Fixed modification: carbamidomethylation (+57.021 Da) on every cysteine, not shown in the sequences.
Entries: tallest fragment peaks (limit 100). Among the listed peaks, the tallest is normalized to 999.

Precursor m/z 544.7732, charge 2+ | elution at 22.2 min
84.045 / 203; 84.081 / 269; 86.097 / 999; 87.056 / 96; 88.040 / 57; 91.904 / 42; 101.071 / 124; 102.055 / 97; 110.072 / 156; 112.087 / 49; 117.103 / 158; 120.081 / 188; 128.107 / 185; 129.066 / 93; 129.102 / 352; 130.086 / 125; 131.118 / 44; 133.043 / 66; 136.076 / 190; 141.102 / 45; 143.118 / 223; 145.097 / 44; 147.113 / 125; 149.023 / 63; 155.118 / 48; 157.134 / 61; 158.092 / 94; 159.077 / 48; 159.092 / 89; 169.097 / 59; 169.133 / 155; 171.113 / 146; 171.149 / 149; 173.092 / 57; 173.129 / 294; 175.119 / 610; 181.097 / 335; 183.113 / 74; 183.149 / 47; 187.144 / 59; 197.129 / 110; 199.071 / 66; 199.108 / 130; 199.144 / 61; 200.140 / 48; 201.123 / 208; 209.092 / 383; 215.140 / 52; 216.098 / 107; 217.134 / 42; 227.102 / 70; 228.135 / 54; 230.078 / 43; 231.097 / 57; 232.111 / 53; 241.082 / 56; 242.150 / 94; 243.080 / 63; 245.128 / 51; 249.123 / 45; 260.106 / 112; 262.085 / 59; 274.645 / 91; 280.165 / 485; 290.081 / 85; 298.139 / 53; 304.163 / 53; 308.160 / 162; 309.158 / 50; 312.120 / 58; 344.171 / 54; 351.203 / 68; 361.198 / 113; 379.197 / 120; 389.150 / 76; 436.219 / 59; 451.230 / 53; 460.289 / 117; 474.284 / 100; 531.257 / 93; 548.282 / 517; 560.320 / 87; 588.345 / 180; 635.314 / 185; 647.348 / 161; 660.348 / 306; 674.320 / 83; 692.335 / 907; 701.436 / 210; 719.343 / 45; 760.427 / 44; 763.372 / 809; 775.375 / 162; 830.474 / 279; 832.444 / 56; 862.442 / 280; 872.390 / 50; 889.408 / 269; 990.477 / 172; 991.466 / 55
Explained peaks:
m/z 692.335: y6
m/z 763.372: y7
m/z 175.119: y1
m/z 548.282: y4
m/z 209.092: b2-H2O
m/z 862.442: y8
m/z 84.045: E-H2O immonium
m/z 120.081: F immonium
m/z 635.314: y5
m/z 308.160: b3-H2O
m/z 199.108: a2
m/z 379.197: b4-H2O
m/z 216.098: int. AGS
m/z 102.055: a1
m/z 158.092: y1-NH3
m/z 531.257: y4-NH3
m/z 674.320: y6-H2O
m/z 227.102: b2
m/z 436.219: b5-H2O
m/z 228.135: int. VAG
m/z 304.163: y2
m/z 451.230: y3
m/z 309.158: y5-H2O²⁺
m/z 112.087: R-NH3 immonium
Match: EPVAGSPFER [99%]
Calculated monoisotopic mass: 1087.5298 Da
Mass error: +1.9 ppm
Backbone bonds with an ion: 8 of 9
Organism: Homo sapiens
Precursor neutral mass: 1087.532 Da

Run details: The sample was prepared from Homo sapiens. Sample details: strain: HEK293T; material: cells; treatment: paclitaxel (mitotic arrest); time: mitosis; medium: DMEM with 10% fetal bovine serum; extract: anti-FLAG immunoprecipitation, in-gel digest. Enzymatic digestion was performed using trypsin. Peptides were fragmented with HCD and the spectra were recorded on Q Exactive HF.